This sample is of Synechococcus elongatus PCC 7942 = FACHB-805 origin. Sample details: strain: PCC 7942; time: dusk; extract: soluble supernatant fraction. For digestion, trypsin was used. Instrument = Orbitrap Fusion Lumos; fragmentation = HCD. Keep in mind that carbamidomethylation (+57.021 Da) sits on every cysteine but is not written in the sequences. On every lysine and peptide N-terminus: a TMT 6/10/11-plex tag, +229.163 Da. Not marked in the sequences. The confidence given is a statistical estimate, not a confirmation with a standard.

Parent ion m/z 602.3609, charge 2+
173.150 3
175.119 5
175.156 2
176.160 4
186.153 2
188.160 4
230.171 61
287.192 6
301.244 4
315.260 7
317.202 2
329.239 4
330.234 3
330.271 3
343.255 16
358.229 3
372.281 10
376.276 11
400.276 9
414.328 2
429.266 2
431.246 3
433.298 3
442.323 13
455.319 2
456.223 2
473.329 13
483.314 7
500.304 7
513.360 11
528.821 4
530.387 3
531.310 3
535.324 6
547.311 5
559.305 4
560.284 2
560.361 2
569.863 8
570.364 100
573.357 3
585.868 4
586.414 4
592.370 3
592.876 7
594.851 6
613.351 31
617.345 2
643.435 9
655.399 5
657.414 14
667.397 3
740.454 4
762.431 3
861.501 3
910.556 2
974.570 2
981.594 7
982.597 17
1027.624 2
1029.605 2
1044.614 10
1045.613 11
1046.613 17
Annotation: 376.276 (y1); 473.329 (y2); 560.361 (y3); 657.414 (y4); 287.192 (b1); 400.276 (b2); 547.311 (b3); 455.319 (y2-H2O); 740.454 (y5-CH4SO); 483.314 (b3-CH4SO); 667.397 (b5-CH4SO); 372.281 (a2); 570.364 (precursor-CH4SO++); 230.171 (intact tag)
Putative peptide: GLM[Oxidation]PSPK (probable, 90%)
Theoretical neutral mass: 1202.7099 Da; Matched intensity: 46%; Bonds covered: 6 of 6